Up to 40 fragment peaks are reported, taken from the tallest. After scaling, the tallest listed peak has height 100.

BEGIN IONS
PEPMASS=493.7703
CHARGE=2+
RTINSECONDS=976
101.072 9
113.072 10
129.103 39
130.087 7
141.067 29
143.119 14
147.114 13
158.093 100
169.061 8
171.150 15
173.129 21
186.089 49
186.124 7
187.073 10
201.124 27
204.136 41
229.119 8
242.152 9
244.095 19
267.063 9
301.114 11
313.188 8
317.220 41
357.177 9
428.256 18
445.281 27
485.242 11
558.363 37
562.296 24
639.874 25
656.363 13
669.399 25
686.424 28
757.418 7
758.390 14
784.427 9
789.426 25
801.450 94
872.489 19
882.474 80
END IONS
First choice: NADQLQLGK
Confidence: 0.99
Mods: none | Monoisotopic mass: 985.5193 Da | Precursor mass error: +6.9 ppm | Backbone bonds with an ion: 8 of 8 | From protein: Peptidoglycan-binding protein (C3Y92_17665, A0A4V0YR89) | Protein positions: 208-216 | Measured neutral mass: 985.526 Da | Order not shown by the fragments: none
Identified fragments: imm. Q = 101.072, y1-H2O = 129.103, y1-NH3 = 130.087, y1 = 147.114, a2 = 158.093, b2-NH3 = 169.061, b2 = 186.089, y2-H2O = 186.124, AD internal = 187.073, y2 = 204.136, QL internal = 242.152, DQ internal = 244.095, b3 = 301.114, y3 = 317.220, DQL internal = 357.177, y4-NH3 = 428.256, y4 = 445.281, DQLQ internal = 485.242, y5 = 558.363, y6-NH3 = 669.399, y6 = 686.424, y7-NH3 = 784.427, y7 = 801.450, y8 = 872.489

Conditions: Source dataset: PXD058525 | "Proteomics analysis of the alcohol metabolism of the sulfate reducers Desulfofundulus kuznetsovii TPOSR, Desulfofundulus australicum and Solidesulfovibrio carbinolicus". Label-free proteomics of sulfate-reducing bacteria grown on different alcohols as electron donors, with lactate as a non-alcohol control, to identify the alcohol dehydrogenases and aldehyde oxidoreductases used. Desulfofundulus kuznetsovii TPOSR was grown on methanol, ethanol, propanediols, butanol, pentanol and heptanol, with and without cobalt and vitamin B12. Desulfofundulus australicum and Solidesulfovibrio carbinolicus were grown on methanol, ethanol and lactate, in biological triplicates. Recorded for this sample: material: cells; genotype: wild type; treatment: electron donor: methanol; dose: 20 mM; medium: sulfate basal medium with cobalt and vitamin B12; time: mid-exponential phase. The enzyme used for digestion was trypsin. MS instrument: Orbitrap Exploris 480 | fragmentation: HCD.